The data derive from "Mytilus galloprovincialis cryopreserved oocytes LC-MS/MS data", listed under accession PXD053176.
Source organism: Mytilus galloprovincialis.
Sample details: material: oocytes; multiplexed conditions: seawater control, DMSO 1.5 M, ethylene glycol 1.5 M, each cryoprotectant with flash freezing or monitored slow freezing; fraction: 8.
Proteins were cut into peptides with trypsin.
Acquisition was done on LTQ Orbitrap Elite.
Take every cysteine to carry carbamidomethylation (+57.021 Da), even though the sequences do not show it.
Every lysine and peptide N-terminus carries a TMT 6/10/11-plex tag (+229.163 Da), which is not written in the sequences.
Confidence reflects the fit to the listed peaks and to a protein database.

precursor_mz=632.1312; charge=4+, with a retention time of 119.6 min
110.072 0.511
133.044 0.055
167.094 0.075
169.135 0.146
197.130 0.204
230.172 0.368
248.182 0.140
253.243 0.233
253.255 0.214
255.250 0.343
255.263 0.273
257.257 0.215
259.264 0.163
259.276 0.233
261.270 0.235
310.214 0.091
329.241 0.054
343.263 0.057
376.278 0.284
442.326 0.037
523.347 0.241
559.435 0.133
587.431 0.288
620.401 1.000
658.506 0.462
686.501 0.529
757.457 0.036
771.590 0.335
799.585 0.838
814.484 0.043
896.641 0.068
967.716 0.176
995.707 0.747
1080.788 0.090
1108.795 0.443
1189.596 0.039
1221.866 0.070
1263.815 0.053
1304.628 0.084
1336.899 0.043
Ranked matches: {"KVIPVIIN[+0.9840]GCGTGHPFK": "confident"}
Modifications: deamidation on N8 | Molecular formula: C108[13C]12H196N25[15N]3O28S | Cleavages seen: 13 of 16 | Protein: Uncharacterized protein (MGAL_10B064227, A0A8B6HLY7) | Taxon: Mytilus galloprovincialis | Neutral mass: 2524.496 Da | Order not fixed by the main ion series: G9-T12
What each peak is: imm(H) at 110.07 | imm(C(cam)) at 133.04 | internal PV-28 at 169.14 | internal PV at 197.13 | intact tag at 230.17 | internal VIP at 310.21 | y1 at 376.28 | y2 at 523.35 | a1 at 559.44 | b1 at 587.43 | y3 at 620.40 | a2 at 658.51 | b2 at 686.50 | y4 at 757.46 | a3 at 771.59 | b3 at 799.59 | y5 at 814.48 | b4 at 896.64 | a5 at 967.72 | b5 at 995.71 | b6 at 1108.80 | y9 at 1189.60 | b7 at 1221.87 | y10 at 1304.63 | b8 at 1336.90